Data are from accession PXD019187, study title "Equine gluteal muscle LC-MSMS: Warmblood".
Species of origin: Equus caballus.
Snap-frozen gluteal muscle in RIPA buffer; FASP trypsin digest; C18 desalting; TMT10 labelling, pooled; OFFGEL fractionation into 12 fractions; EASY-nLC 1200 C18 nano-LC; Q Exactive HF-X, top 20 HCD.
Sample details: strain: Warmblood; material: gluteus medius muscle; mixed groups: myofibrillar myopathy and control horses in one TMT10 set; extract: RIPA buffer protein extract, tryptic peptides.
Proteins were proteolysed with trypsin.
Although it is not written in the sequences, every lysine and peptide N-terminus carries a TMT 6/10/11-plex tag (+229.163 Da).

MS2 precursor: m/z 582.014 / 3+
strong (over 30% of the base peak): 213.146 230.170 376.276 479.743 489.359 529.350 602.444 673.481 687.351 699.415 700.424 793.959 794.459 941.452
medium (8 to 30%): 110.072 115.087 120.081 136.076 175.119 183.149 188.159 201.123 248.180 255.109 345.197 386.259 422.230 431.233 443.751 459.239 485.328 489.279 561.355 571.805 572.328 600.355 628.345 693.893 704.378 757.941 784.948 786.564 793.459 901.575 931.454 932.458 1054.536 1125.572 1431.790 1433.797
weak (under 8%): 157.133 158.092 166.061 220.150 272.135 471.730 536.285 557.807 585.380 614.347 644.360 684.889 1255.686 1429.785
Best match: DNLDRDIALLK
Estimated probability: 0.99
Mods: only the fixed ones
Chemical formula: C71[13C]8H136N18[15N]2O23
Theoretical neutral mass: 1743.0296 Da
Matched intensity: 53%
Source protein: Prothrombin (F2, F7BFJ1)
Labelled peaks: 230.170: intact tag, 272.135: int. DR, 345.197: b1, 376.276: y1, 422.230: b5++, 459.239: b2, 479.743: b6++, 489.359: y2, 529.350: y7++, 536.285: b7++, 571.805: b8++, 572.328: b3, 602.444: y3, 628.345: b9++, 673.481: y4, 684.889: b10++, 687.351: b4, 700.424: y10++, 786.564: y5, 941.452: b6-NH3, 1054.536: b7-NH3, 1125.572: b8-NH3, 1255.686: b9